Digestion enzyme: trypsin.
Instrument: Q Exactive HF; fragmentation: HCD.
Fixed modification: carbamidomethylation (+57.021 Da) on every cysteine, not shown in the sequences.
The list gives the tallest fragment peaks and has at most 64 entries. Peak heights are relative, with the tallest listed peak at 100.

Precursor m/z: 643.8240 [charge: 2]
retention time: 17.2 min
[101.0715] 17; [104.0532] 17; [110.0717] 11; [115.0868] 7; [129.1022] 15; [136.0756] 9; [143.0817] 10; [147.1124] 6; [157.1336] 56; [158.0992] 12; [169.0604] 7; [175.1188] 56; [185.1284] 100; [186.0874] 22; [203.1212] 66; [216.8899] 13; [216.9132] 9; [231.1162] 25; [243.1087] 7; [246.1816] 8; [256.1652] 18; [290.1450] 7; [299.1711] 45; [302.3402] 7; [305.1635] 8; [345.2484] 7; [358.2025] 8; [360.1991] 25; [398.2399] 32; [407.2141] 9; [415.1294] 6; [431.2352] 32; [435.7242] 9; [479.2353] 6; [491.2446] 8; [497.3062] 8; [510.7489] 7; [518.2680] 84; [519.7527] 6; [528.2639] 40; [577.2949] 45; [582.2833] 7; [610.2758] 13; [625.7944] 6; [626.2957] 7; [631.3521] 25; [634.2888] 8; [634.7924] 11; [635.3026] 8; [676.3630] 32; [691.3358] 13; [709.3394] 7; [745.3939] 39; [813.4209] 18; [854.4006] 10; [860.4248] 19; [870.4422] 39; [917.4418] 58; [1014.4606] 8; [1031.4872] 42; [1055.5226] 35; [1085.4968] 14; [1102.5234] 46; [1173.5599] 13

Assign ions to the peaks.
175.12,y1 +R
360.20,y3 +GQ
431.24,y4 +A
518.27,y5 +S
631.35,y6 +L
745.39,y7 +N
860.42,y8 +D
917.44,y9 +G
1031.49,y10 +N
1102.52,y11 +A
1173.56,y12 +A
185.13,b2 +IA
256.17,b3 +A
1014.46,y10-NH3
1085.50,y11-NH3
157.13,a2
115.09,AA-CO internal
143.08,AA internal
186.09,AN internal
243.11,ANG internal
101.07,immonium Q

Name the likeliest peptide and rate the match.
1. IAANGDNLSAGQR	firm
Probably co-isolated: MVGQGHVSSIDR, charge 2, m/z 643.32; its peaks: b2 231.12, y2 290.15, y5 577.29, b6 610.28, y6 676.36, y7 813.42, y8 870.44, y10 1055.52